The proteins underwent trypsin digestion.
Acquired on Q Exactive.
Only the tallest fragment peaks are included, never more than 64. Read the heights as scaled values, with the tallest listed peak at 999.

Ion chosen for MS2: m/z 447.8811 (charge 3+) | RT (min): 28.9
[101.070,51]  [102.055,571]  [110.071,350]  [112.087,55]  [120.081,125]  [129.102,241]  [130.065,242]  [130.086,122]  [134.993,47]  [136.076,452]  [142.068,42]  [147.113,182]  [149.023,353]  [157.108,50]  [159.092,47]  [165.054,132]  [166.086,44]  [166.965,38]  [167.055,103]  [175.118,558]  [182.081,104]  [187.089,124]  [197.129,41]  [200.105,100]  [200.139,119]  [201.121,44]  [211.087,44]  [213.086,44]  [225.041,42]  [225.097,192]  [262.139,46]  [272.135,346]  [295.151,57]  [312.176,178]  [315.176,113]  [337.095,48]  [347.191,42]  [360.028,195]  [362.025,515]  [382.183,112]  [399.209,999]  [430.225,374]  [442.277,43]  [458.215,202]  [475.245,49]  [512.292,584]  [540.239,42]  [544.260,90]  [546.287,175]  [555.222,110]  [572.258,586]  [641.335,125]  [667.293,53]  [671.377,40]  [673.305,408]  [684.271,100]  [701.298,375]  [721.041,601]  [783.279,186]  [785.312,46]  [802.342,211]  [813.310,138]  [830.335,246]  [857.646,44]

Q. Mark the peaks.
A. y1 +R at 175.12; y2 +H at 312.18; y3 +S at 399.21; y3++ at 200.11; y4 +I at 512.29; y5 +E at 641.34; b2 +RD at 272.14; b3 +W at 458.22; b4 +N at 572.26; b5 +E at 701.30; b6 +E at 830.34; y1-H2O at 157.11; y2-NH3 at 295.15; y3-NH3 at 382.18; b4-NH3 at 555.22; b5-NH3 at 684.27; b6-NH3 at 813.31; a3 at 430.23; a4 at 544.26; a5 at 673.31; a6 at 802.34; int. IS at 201.12; int. SH at 225.10; immonium E at 102.06; immonium H at 110.07; immonium R-NH3 at 112.09; immonium W at 159.09

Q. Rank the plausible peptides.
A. RDWNEEISHR
How sure: 99%
Alternative assignments: -

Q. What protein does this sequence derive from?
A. biotin--[biotin carboxyl-carrier protein] ligase (HMPREF9195_01810, A0AA87NPS2, Treponema medium), residues 189 to 198.